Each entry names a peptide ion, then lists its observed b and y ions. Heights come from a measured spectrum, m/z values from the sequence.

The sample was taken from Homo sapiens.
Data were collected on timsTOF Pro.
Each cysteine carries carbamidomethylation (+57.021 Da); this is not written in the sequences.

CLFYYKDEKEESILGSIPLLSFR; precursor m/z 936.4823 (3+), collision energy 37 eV
(421.190,34) [b3]
(584.254,59) [b4]
(732.440,80) [y6]
(753.334,58) [b11^2+]
(853.393,100) [b13^2+]
(875.412,34) [b6]
(909.504,88) [y16^2+]
(909.935,76) [b14^2+]
(932.556,42) [y8]
(989.578,77) [y9]
(1038.503,61) [b17^2+]
(1102.662,30) [y10]
(1119.482,18) [b8]

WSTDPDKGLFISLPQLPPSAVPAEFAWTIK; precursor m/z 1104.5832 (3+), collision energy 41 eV
(674.333,95) [b12^2+]
(757.406,100) [y14^2+]
(813.948,61) [y15^2+]
(830.368,51) [b7]
(843.430,76) [b15^2+]
(894.472,46) [y7]
(899.972,62) [b16^2+]
(926.504,63) [y17^2+]
(948.499,74) [b17^2+]
(983.046,77) [y18^2+]
(1062.562,38) [y9]
(1076.060,98) [b20^2+]
(1125.594,80) [b21^2+]
(1147.542,61) [b10]
(1161.630,36) [y10]
(1232.667,43) [y11]
(1260.626,69) [b11]
(1347.658,37) [b12]
(1347.694,34) [b25^2+]
(1416.752,46) [y13]
(1460.742,44) [b13]
(1513.805,17) [y14]

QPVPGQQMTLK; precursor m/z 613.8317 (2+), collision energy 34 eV
(325.187,51) [b3]
(361.245,21) [y3]
(422.240,9) [b4]
(492.285,37) [y4]
(607.320,26) [b6]
(620.344,41) [y5]
(735.378,28) [b7]
(748.402,15) [y6]
(805.424,81) [y7]
(866.419,31) [b8]
(902.476,100) [y8]
(967.467,37) [b9]
(1001.545,31) [y9]
(1098.598,33) [y10]

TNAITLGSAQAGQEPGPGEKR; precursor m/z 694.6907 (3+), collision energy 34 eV
(287.135,91) [b3]
(671.372,37) [b7]
(740.405,68) [y7]
(841.926,100) [y17^2+]
(933.987,67) [y19^2+]
(1054.528,21) [y10]
(1125.565,26) [y11]
(1682.846,5) [y17]

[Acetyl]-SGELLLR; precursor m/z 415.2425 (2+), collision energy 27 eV
(316.114,58) [b3]
(401.287,49) [y3]
(514.371,61) [y4]
(542.282,100) [b5]
(643.414,86) [y5]
(700.435,65) [y6]

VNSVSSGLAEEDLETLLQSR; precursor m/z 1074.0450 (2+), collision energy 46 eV
(262.151,61) [y2]
(390.210,55) [y3]
(400.219,100) [b4]
(503.294,59) [y4]
(717.425,32) [y6]
(744.389,47) [b8]
(815.426,36) [b9]
(1073.511,42) [b11]
(1074.579,45) [y9]
(1203.622,58) [y10]
(1332.664,61) [y11]

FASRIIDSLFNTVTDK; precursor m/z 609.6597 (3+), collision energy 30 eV
(262.140,62) [y2]
(363.187,40) [y3]
(462.246,100) [b4]
(462.256,97) [y4]
(563.304,71) [y5]
(677.346,57) [y6]
(803.441,72) [b7]
(804.933,61) [y14^2+]
(824.415,78) [y7]
(840.452,81) [y15^2+]
(840.933,68) [b15^2+]
(890.473,93) [b8]
(1003.557,83) [b9]

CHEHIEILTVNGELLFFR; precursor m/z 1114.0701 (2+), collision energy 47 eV
(298.097,69) [b2]
(427.139,66) [b3]
(564.198,86) [b4]
(677.282,55) [b5]
(695.424,42) [y5]
(806.325,23) [b6]
(919.409,100) [b7]
(995.531,16) [y8]
(1032.493,62) [b8]
(1094.599,38) [y9]
(1133.541,44) [b9]
(1195.647,34) [y10]
(1232.609,27) [b10]
(1421.815,38) [y12]